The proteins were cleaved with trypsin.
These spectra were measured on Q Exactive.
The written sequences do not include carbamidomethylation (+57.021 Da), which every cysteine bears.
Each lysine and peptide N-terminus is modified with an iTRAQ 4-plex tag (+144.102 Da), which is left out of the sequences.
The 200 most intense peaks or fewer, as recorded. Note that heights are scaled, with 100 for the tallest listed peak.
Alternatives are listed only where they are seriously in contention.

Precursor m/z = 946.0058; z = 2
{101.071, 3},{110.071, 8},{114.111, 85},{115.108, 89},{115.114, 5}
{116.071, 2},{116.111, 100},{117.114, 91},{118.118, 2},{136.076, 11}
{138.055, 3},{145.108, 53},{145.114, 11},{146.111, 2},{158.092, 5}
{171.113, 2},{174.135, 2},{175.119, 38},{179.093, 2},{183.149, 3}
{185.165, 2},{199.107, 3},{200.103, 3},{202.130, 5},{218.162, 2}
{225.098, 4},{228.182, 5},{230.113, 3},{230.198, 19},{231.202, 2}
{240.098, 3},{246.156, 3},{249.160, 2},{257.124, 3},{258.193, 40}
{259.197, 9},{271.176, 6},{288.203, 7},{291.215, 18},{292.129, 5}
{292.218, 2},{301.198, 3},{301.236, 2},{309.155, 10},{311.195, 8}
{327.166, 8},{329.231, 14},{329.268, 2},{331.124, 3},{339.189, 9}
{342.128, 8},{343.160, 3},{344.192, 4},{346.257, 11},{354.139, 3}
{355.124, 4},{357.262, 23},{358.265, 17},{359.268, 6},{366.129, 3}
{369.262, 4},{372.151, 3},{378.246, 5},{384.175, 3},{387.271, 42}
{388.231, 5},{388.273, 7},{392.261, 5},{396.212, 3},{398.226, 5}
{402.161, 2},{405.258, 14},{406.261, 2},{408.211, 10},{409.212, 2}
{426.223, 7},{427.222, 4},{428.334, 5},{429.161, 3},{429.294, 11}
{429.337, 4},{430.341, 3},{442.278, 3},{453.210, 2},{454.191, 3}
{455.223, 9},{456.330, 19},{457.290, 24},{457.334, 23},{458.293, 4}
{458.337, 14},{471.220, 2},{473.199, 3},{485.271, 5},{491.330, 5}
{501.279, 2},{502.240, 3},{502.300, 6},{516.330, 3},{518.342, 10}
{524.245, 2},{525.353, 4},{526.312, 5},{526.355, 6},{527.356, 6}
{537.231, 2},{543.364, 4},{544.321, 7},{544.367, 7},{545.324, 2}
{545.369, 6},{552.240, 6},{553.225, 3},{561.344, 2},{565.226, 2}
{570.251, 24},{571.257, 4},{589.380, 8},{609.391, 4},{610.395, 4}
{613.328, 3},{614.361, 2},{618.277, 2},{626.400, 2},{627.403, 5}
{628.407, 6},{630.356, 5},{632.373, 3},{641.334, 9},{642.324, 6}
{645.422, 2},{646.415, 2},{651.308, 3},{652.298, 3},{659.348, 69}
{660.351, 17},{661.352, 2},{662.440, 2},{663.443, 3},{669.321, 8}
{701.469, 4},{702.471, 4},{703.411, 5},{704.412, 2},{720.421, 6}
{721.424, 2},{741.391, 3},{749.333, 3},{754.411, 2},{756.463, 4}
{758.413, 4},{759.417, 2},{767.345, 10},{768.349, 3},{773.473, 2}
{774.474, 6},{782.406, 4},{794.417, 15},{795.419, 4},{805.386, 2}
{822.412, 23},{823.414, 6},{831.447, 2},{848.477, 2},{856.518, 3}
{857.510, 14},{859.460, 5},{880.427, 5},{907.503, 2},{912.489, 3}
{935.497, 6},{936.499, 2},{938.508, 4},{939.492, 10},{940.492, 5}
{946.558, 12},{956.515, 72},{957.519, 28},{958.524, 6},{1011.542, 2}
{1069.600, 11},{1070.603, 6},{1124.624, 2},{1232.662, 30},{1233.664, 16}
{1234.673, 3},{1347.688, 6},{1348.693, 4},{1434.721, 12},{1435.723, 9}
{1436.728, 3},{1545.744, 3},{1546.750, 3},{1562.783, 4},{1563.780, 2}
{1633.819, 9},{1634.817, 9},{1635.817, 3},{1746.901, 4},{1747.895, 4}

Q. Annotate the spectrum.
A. 116.111: reporter, 117.114: reporter, 115.108: reporter, 114.111: reporter, 956.515: y8, 659.348: b5, 145.108: tag ion, 387.271: y3, 258.193: b1, 175.119: y1, 1232.662: y10, 957.519: y8 iso1, 570.251: int. PTQQD, 457.290: b3, 822.412: b6, 230.198: a1, 660.351: b5 iso1, 1233.664: y10 iso1, 794.417: a6, 329.231: b2, 1434.721: y12, 1069.600: y9, 429.294: a3, 136.076: Imm-Y, 309.155: int. PTQ-H2O, 939.492: y8-NH3, 455.223: int. PTQQ, 1633.819: y14, 1634.817: y14 iso1, 641.334: b5-H2O, 1435.723: y12 iso1, 259.197: b1 iso1, 327.166: int. PTQ, 669.321: int. PTQQDV, 288.203: y2, 544.321: b4, 388.273: y3 iso1, 823.414: b6 iso1, 1347.688: y11, 502.300: y4, 642.324: b5-NH3, 1070.603: y9 iso1, 271.176: y2-NH3, 935.497: b7, 958.524: y8 iso2, 630.356: y5, 485.271: y4-NH3, 115.114: reporter, 940.492: y8-NH3 iso1, 859.460: y7, 526.312: b4-H2O, 158.092: y1-NH3, 369.262: y3-H2O, 758.413: y6, 795.419: a6 iso1, 938.508: y8-H2O, 1348.693: y11 iso1, 571.257: int. PTQQD iso1, 458.293: b3 iso1, 1562.783: y13, 1545.744: y13-NH3, 372.151: int. QQD, 1234.673: y10 iso2, 199.107: int. PT, 200.103: int. AQ, 343.160: int. QDV, 101.071: Imm-Q, 230.113: int. TQ, 257.124: int. QQ, 366.129: int. SDY, 516.330: a4, 741.391: y6-NH3, 613.328: y5-NH3, 1635.817: y14 iso2, 1436.728: y12 iso2, 473.199: int. TQQD, 1546.750: y13-NH3 iso1, 331.124: int. QSD, 805.386: b6-NH3, 231.202: a1 iso1, 936.499: b7 iso1, 1563.780: y13 iso1, 118.118: reporter iso1, 146.111: tag ion iso1, 171.113: int. PT-CO, 402.161: int. AQSD, 301.236: a2, 661.352: b5 iso2, 545.324: b4 iso1, 759.417: y6 iso1, 471.220: int. QQDV, 907.503: a7

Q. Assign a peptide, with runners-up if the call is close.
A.
1) IAQSDYIPTQQDVLR [99%]

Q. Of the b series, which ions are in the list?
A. b1, b2, b3, b4, b5, b6 and b7.